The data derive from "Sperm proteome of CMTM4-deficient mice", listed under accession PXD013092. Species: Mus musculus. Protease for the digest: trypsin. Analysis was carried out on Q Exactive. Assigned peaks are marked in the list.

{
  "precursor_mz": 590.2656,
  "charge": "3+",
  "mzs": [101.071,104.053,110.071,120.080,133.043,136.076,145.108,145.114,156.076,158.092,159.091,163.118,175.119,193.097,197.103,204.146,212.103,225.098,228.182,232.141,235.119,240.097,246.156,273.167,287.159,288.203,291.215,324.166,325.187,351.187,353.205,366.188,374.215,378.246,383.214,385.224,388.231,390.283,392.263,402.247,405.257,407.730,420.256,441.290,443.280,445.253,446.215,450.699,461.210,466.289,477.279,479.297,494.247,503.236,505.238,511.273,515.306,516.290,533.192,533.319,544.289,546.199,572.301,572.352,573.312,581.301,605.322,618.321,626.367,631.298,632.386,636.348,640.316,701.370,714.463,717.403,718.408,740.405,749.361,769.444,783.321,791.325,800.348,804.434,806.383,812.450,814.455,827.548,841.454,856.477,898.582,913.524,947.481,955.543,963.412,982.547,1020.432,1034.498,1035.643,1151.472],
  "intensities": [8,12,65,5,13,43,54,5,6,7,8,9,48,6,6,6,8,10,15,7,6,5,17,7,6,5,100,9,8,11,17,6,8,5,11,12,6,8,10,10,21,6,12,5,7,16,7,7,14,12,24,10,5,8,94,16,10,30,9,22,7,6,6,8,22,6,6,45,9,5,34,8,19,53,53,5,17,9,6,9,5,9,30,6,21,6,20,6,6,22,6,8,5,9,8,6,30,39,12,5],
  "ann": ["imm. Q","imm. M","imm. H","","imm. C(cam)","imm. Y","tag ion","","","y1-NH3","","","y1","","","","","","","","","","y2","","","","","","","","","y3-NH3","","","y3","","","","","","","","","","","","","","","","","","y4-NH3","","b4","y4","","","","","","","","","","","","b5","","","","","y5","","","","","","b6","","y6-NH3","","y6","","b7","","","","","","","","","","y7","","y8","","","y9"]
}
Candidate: [iTRAQ4plex]-ASSDLMGYC[Carbamidomethyl]EQHAR
Est. probability: 0.99
Mods: an iTRAQ 4-plex tag on the N-terminus and carbamidomethylation on C9
Mass error: -2.3 ppm
Explained intensity: 37%
Backbone bonds with an ion: 10 of 13
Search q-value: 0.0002
Precursor neutral mass: 1767.775 Da
Residues the ladder does not order: A1-D4